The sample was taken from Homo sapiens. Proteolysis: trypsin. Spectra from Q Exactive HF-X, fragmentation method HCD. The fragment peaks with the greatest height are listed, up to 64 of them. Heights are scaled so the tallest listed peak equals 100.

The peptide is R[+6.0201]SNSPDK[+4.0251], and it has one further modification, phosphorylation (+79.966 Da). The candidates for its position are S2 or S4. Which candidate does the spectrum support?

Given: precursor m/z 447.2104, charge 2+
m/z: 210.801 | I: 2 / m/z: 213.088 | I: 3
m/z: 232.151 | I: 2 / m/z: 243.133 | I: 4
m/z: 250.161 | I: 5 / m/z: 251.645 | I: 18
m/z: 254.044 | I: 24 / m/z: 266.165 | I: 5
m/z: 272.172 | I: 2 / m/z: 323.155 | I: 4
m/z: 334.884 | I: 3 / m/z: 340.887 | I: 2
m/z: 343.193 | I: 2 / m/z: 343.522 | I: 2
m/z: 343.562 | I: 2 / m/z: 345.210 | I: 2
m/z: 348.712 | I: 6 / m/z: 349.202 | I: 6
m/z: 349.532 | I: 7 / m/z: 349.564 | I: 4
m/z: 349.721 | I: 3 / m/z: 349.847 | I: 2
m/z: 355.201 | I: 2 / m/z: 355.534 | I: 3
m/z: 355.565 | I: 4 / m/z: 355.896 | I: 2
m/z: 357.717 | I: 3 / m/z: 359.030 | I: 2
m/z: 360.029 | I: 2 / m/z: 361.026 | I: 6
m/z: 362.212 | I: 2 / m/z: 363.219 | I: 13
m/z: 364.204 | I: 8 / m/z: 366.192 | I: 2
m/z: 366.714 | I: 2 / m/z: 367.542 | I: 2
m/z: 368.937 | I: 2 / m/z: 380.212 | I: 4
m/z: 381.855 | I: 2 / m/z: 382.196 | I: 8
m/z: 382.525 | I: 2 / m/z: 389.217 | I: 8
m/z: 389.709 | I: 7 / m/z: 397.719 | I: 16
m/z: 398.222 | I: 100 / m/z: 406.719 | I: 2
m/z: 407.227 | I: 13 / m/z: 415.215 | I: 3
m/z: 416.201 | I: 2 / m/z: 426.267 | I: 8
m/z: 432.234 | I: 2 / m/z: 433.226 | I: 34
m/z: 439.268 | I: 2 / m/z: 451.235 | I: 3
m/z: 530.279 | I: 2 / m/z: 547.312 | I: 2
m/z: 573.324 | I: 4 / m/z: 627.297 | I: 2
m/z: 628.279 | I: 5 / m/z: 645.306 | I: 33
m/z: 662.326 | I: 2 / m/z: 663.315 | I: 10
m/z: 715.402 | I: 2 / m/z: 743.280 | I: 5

Modification at S4 explains b2 at 250.161 and b3 at 364.204; modification at S2 does not. R[+6.0201]SNS[+79.9663]PDK[+4.0251], with S4 as the site.

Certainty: firm, 99%
Peaks accounted for:
213.088 → internal-PD
232.151 → b2-H2O
250.161 → b2
266.165 → y2
323.155 → b6-H3PO4 2+
345.210 → y3-H2O
363.219 → y3
364.204 → b3
398.222 → prec-H3PO4 2+
432.234 → y4-H3PO4
433.226 → b4-H3PO4
530.279 → b5-H3PO4
645.306 → b6-H3PO4
743.280 → b6